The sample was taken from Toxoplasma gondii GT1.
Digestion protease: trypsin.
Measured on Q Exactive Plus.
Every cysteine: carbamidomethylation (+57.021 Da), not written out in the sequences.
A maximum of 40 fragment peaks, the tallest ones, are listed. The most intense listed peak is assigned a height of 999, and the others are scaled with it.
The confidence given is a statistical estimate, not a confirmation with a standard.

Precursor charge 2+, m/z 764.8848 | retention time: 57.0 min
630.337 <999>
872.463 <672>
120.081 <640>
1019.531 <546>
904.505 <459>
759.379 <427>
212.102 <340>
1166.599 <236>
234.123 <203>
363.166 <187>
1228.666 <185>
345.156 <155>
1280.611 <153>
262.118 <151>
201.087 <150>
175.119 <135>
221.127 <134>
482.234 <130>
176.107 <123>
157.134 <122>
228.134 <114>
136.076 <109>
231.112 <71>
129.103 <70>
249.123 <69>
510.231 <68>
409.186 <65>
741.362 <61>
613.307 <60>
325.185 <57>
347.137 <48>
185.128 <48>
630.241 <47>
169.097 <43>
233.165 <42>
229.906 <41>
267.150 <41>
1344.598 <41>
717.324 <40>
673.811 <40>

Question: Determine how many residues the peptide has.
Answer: Length: 12 residues.

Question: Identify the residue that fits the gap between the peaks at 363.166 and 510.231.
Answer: Delta = 147.065; match: phenylalanine (F) (residue mass 147.068).

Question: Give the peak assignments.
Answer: 175.12: y1 +R, 630.34: y5, 759.38: y6 +E, 872.46: y7 +L, 1019.53: y8 +F, 1166.60: y9 +F, 249.12: b2 +FT, 363.17: b3 +N, 510.23: b4 +F, 613.31: y5-NH3, 741.36: y6-H2O, 231.11: b2-H2O, 345.16: b3-H2O, 221.13: a2, 234.12: internal NF-CO, 262.12: internal NF, 409.19: internal NFF, 120.08: imm. F

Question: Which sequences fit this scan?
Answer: FTNFFLEPLMNR
Conf.: secure, 99%
Competing matches: none

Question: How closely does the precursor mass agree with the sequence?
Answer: Theoretical m/z 764.8845; mass error +0.4 ppm.

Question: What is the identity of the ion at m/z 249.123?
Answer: m/z 249.123 is assigned as b2, that is, the first 2 residues (FT), charge 1+.